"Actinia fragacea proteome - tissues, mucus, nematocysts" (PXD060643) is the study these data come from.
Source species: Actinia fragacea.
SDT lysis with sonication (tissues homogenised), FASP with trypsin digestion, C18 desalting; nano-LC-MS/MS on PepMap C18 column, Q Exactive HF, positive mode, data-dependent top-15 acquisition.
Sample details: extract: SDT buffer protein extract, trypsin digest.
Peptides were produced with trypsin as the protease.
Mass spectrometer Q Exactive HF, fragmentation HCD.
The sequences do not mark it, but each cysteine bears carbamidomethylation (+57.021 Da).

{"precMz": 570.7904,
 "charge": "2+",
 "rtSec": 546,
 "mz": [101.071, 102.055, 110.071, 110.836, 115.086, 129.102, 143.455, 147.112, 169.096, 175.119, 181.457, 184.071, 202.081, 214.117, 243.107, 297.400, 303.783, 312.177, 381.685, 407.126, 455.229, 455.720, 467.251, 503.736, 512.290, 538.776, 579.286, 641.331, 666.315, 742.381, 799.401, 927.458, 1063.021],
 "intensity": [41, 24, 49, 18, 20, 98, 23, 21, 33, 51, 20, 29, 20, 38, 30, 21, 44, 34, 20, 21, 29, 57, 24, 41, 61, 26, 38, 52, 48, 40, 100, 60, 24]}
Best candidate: VNQGTESLHR
ID confidence: 99%
Monoisotopic mass: 1139.5683 Da
Share of listed intensity explained: 53%
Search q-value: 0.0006
From protein: Vesicle transport through interaction with t-SNAREs homolog 1B-like (LOC116302722, A0A6P8IM80)
Observed mass: 1139.566 Da
Order taken from the database: V1-N2, S7-L8
Ions assigned:
101.071  immonium Q
102.055  immonium E
110.071  immonium H
175.119  y(1)
214.117  b(2)
243.107  int(NQ)
312.177  y(2)
455.229  y(8)-H2O++
455.720  y(8)-NH3++
512.290  y(4)
641.331  y(5)
742.381  y(6)
799.401  y(7)
927.458  y(8)